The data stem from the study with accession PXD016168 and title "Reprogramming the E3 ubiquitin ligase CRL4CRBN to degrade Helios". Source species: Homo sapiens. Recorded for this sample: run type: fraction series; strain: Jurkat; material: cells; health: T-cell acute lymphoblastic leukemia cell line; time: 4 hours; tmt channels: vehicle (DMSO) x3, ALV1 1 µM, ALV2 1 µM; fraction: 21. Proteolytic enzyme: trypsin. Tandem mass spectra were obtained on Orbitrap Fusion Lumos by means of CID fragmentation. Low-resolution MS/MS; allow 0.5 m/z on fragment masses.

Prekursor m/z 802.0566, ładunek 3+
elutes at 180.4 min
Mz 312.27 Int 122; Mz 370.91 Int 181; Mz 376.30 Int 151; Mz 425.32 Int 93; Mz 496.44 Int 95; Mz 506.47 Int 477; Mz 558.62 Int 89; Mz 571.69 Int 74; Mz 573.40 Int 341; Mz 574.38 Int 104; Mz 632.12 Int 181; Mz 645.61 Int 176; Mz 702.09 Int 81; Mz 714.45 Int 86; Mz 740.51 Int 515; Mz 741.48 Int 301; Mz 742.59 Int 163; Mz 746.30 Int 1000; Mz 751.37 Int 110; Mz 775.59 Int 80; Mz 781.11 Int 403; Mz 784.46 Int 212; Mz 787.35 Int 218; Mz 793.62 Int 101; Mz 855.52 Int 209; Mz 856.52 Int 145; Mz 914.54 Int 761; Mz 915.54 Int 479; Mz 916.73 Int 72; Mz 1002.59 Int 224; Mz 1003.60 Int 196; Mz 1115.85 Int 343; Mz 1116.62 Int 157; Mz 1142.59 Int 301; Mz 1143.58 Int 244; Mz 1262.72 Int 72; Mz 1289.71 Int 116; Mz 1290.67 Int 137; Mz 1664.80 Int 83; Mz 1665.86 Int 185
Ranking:
1. (tmt)-DVEPEDPMFLM(ox)DPFAIHR, probability 99%
Formula: C105[13C]4H163N24[15N]O32S2
Backbone bonds with an ion: 12 of 17
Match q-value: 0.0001
From protein: Myeloid leukemia factor 2 (MLF2, Q15773)
Protein's organism: Homo sapiens
Observed mass: 2403.148 Da
Residues the ladder does not order: D1-E3, P4-D6, P13-F14
Fragment annotation: {"y2": 312.27, "y6++": 370.91, "y3": 425.32, "y4": 496.44, "b7++": 506.47, "y9++": 558.62, "b8++": 571.69, "b3": 573.40, "b3 iso1": 574.38, "y10++": 632.12, "b9++": 645.61, "b10++": 702.09, "y6": 740.51, "y6 iso1": 741.48, "y12++": 746.30, "b11++": 775.59, "y7": 855.52, "y7 iso1": 856.52, "b6": 914.54, "b6 iso1": 915.54, "y8": 1002.59, "b17++": 1115.85, "b8": 1142.59, "b8 iso1": 1143.58, "y10": 1262.72, "b9": 1289.71, "b12": 1664.80}